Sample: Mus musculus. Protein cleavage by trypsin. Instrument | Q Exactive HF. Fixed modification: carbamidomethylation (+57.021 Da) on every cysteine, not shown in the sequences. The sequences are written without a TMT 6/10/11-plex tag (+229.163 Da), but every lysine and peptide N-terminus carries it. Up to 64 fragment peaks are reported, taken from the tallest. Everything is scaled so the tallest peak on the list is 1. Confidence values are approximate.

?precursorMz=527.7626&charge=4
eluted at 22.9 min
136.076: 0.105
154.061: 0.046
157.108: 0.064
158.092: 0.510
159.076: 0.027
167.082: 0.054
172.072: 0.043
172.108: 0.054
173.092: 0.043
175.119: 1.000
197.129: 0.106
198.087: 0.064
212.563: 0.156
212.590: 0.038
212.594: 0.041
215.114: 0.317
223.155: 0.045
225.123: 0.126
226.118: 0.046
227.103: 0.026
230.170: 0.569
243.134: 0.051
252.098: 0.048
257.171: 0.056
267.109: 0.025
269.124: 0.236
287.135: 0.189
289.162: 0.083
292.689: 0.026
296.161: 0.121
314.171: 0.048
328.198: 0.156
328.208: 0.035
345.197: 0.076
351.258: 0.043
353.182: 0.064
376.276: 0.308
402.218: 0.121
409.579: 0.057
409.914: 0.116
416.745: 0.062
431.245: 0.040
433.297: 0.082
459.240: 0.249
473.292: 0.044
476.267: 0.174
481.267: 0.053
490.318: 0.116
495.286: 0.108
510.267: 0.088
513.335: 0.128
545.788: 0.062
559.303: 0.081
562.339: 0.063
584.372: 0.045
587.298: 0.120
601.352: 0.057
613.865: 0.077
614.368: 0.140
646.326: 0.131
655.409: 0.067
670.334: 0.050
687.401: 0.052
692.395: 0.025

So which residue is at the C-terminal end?
It is arginine (R).

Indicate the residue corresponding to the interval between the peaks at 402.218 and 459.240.
Taking the difference yields 57.022, in agreement with glycine (G), residue mass 57.021.

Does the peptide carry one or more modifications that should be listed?
None.

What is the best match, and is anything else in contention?
DGGQTESNEEGKENR 99%

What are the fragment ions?
y1-H2O = 157.11 | y1-NH3 = 158.09 | y1 = 175.12 | tag ion = 230.17 | internal GQT-H2O = 269.12 | internal GQT = 287.14 | y2 = 289.16 | b1 = 345.20 | b2 = 402.22 | y5++ = 416.75 | a3 = 431.25 | b3 = 459.24 | y6++ = 481.27 | y7++ = 545.79 | a4 = 559.30 | b4 = 587.30 | internal KEN = 601.35 | y9++ = 646.33 | b5-H2O = 670.33

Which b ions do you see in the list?
b1, b2, b3 and b4.

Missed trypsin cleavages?
Count: 1. Location: after K12.

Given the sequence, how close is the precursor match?
Theoretical m/z = 527.7619, thus error = +1.4 ppm.

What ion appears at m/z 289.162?
The ion y2 accounts for m/z 289.162: the last 2 residues (NR), charge 1+.